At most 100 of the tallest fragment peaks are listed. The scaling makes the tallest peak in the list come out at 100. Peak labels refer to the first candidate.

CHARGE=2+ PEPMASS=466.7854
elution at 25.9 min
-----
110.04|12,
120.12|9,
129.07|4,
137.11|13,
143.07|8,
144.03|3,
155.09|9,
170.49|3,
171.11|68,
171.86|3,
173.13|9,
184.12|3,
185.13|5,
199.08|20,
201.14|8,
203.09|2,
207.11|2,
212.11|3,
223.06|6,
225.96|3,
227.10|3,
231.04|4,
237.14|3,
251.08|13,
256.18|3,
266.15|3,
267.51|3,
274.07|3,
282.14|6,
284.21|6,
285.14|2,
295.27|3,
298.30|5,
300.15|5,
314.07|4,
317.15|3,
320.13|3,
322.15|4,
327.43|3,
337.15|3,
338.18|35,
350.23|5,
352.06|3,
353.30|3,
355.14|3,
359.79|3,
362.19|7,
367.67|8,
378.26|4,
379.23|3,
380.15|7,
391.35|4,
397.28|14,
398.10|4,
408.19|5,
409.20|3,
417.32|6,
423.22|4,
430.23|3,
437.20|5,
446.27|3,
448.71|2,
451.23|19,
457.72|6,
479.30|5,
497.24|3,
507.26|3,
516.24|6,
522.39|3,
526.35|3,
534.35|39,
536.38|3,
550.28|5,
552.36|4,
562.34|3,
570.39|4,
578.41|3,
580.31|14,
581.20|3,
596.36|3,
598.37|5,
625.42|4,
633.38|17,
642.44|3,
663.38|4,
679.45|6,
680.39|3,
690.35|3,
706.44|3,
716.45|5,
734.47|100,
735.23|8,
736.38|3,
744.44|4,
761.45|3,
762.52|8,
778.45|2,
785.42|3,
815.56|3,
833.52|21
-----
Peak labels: y1+ at 155.09 | y2+ at 284.21 | y3+ at 397.28 | y4+ at 534.35 | y5+ at 633.38 | y6+ at 734.47 | y6++ at 367.67 | y7+ at 833.52 | b2+ at 199.08 | b3+ at 300.15 | b5+ at 536.38 | b7+ at 778.45 | y1-H2O+ at 137.11 | y2-H2O+ at 266.15 | y6-H2O+ at 716.45 | a2+ at 171.11 | imm H at 110.04 | y3+ 13C at 398.10
Peptide matches:
1. VVTVHLEK(+8.01) (confident)
Chemical formula: C36[13C]6H73N9[15N]2O12 | Mass error: -2.1 ppm | Protein match: Nuclear migration protein nudC (NUDC, Q9Y266) | Position in protein: 240-247 | Observed mass: 931.556 Da | Order taken from the database: none

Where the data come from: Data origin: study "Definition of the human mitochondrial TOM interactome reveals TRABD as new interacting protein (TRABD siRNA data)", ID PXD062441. Sample organism: Homo sapiens. Digest: trypsin. Acquisition: HCD on Orbitrap Ascend. Expect fragment mass errors of up to 0.5 m/z.